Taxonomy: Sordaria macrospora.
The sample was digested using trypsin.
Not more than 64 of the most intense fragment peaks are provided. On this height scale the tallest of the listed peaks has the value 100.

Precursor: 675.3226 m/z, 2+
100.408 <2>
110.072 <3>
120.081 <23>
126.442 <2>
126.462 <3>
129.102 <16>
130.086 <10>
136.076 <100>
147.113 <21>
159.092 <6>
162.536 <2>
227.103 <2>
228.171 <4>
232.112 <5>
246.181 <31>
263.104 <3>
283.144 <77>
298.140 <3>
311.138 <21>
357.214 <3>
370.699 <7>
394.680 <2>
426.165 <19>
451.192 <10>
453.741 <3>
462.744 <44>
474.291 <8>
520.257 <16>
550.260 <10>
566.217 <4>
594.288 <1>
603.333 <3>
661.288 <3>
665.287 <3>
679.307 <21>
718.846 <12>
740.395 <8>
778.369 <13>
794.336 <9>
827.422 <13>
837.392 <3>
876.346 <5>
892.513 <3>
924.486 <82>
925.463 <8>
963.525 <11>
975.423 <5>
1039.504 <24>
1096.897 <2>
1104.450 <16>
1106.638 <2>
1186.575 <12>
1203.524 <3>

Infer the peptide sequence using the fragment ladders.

Since the precursor at m/z 675.3226 has charge 2+, its neutral mass is 1348.631 Da.

The y ions, taken from the C-terminus, build up from water plus a proton (19.018):
y1 147.113: +128.095 = K
y2 246.181: +99.068 = V
y4 474.291: +228.110 = possibly D + L/I, or E + V, or M + P
y5 603.333: +129.042 = E
y6 740.395: +137.062 = H
y7 827.422: +87.027 = S
y8 924.486: +97.064 = P
y9 1039.504: +115.018 = D
y10 1186.575: +147.071 = F
Beyond the last y ion, up to the whole peptide (MH+): 163.06 = Y

The b ions, taken from the N-terminus, build up from a proton (1.007):
b2 311.138: +310.131 = possibly F + Y
b3 426.165: +115.027 = D
b? 876.346: +450.181 = a gap, left open
b? 975.423: +99.077 = V
b? 1104.450: +129.027 = E
b? 1203.524: +99.074 = V
Step from the last b ion to MH+ less water: 128.10 = K

The sequence assigned to this spectrum is YFDPSHEVEVK, and its computed mass is 1348.630 Da.

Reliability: secure
Assigned peaks:
- 110.072: Imm-H
- 120.081: Imm-F
- 129.102: y1-18
- 130.086: y1-17
- 136.076: Imm-Y
- 147.113: y1
- 228.171: y2-18
- 246.181: y2
- 263.104: internal-FD
- 283.144: a2
- 311.138: b2
- 357.214: y3-18
- 370.699: y6^2
- 426.165: b3
- 451.192: internal-PSHE
- 453.741: y8-18^2
- 462.744: y8^2
- 474.291: y4
- 520.257: y9^2
- 550.260: internal-PSHEV
- 603.333: y5
- 679.307: internal-PSHEVE
- 740.395: y6
- 827.422: y7
- 876.346: b7
- 924.486: y8
- 975.423: b8
- 1039.504: y9
- 1104.450: b9
- 1186.575: y10
- 1203.524: b10